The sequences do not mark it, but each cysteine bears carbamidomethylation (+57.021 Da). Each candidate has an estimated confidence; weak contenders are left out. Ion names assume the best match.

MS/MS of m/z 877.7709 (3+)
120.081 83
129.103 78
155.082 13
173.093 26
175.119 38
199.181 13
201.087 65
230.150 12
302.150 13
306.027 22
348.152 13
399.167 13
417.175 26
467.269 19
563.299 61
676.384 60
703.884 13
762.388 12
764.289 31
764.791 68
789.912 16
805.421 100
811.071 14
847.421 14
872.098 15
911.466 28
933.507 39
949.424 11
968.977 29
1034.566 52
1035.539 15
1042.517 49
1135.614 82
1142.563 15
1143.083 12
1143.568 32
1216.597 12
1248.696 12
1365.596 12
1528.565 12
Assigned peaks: y1 +R = 175.119, y5 = 563.299, y6 +L = 676.384, y7 +E = 805.421, y8 +K = 933.507, y8++ = 467.269, y9 +T = 1034.566, y10 +T = 1135.614, y11 +I = 1248.696, y13++ +GT = 703.884, y15++ +GD = 789.912, y16++ +D = 847.421, y17++ +K = 911.466, y18++ +D = 968.977, y19++ +F = 1042.517, y21++ +SL = 1142.563, y22+++ +F = 811.071, b2 +EA = 201.087, b3 +F = 348.152, b4-H2O = 417.175, b13-H2O = 1365.596, a2 = 173.093, precursor-NH3+++ = 872.098, internal TK = 230.150, imm. F = 120.081
Interpretation: EAFSLFDKDGDGTITTKELGTVMR (99%)
Modifications: none
Formula: C114H183N29O40S
Precursor mass error: +0.4 ppm
Intensity explained: 71%
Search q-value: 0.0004
Protein: Calmodulin-1 (CALM1, P0DP23)
Stretches of unproven order: E1-A2, S4-L5, G10-D11, G12-T13, G20-M23

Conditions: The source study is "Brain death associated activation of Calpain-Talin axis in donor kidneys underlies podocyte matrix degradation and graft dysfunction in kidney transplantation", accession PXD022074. Species of origin: Homo sapiens. Sample details: run type: fraction series; material: kidney cortex biopsy, pooled; fraction: gel slice 21. The peptides come from proteins digested with trypsin. Spectra from Q Exactive HF.